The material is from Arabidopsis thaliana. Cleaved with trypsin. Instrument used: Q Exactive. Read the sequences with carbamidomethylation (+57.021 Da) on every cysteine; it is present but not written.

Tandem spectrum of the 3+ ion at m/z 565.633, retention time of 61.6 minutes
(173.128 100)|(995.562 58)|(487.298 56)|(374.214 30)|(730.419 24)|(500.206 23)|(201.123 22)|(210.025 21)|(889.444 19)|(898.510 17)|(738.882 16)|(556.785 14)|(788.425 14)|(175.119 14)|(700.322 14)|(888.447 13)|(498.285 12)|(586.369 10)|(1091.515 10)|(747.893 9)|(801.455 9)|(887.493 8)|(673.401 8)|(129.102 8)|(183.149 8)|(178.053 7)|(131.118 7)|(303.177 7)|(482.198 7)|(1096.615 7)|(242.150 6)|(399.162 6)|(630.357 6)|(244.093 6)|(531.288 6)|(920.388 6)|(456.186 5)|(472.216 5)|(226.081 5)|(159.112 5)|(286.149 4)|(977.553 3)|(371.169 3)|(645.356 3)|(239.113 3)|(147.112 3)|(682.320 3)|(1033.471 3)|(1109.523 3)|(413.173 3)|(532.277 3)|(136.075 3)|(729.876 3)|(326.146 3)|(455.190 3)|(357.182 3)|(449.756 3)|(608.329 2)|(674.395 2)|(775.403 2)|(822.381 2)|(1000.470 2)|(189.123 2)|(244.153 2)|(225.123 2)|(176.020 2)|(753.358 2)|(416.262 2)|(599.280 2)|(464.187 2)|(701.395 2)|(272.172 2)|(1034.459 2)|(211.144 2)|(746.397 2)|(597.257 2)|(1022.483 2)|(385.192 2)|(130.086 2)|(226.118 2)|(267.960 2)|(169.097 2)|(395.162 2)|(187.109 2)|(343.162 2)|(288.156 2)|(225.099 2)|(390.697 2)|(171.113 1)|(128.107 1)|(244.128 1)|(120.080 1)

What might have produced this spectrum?
1. SLSSSHTPPAGSVLAQR (confidence 0.99)

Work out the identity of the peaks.
175.119 y1 | 303.177 y2 | 374.214 y3 | 487.298 y4 | 244.153 y4++ | 586.369 y5 | 673.401 y6 | 730.419 y7 | 801.455 y8 | 898.510 y9 | 449.756 y9++ | 995.562 y10 | 498.285 y10++ | 1096.615 y11 | 747.893 y15++ | 201.123 b2 | 288.156 b3 | 599.280 b6 | 700.322 b7 | 1022.483 b11 | 1109.523 b12 | 286.149 y2-NH3 | 977.553 y10-H2O | 608.329 y12-H2O++ | 738.882 y15-H2O++ | 357.182 b4-H2O | 682.320 b7-H2O | 1091.515 b12-H2O | 173.128 a2 | 159.112 internal SV-CO | 169.097 internal PA | 187.109 internal SV | 225.099 internal SH | 226.118 internal PAG | 239.113 internal HT | 244.128 internal GSV | 326.146 internal SHT | 399.162 internal SSSH

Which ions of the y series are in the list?
y1, y2, y3, y4, y5, y6, y7, y8, y9, y10, y11 and y15.

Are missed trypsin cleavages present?
Missed sites: 0.

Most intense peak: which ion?
The ion a2 gives the peak at m/z 173.128; it corresponds to the first 2 residues (SL), charge 1+, minus CO.